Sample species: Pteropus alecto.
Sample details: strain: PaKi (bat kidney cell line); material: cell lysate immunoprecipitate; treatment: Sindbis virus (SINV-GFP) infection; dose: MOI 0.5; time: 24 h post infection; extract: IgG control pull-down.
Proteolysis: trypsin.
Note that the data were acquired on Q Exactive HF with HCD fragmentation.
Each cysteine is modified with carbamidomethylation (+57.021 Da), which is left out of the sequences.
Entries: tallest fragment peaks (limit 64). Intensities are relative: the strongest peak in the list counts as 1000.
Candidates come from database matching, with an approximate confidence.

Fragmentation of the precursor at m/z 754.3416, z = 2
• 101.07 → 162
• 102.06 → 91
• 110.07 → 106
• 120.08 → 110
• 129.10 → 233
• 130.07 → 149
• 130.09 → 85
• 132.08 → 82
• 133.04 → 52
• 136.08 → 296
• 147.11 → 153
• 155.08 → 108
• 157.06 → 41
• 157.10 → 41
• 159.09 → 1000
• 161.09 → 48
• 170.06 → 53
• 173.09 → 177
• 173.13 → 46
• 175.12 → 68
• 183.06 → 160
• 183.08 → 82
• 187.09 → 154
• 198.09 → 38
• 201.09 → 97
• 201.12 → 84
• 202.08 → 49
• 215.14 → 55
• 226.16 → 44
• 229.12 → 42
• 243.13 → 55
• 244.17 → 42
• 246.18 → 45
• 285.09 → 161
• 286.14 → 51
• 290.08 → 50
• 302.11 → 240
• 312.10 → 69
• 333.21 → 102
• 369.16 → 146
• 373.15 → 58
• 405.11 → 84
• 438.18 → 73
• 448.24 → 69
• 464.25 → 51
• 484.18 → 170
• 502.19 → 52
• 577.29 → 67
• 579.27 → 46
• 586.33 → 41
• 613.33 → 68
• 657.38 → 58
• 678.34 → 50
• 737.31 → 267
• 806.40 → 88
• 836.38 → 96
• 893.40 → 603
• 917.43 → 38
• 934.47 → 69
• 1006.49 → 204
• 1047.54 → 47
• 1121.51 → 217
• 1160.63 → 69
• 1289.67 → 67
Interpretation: EAWDLGVCEDSVK [high, 99%]
Elemental formula: C64H98N16O24S
Theoretical neutral mass: 1506.6661 Da
Error: +1.7 ppm
Explained intensity: 62%
Backbone bonds with an ion: 11 of 12
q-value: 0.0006
Protein's organism: Pteropus alecto
Precursor neutral mass: 1506.669 Da
Fragment matches: a1 = 102.06, y1-H2O = 129.10, y1-NH3 = 130.09, immonium C(cam) = 133.04, y1 = 147.11, int(GV) = 157.10, immonium W = 159.09, a2 = 173.09, b2-H2O = 183.08, b2 = 201.09, int(DL-CO) = 201.12, int(DL) = 229.12, y2 = 246.18, int(DLG) = 286.14, int(CE) = 290.08, int(WD) = 302.11, y3 = 333.21, y6^2 = 369.16, int(AWD) = 373.15, int(CED) = 405.11, y4 = 448.24, b4-H2O = 484.18, b4 = 502.19, y5 = 577.29, y6 = 737.31, y7 = 836.38, y8 = 893.40, y9 = 1006.49, y10 = 1121.51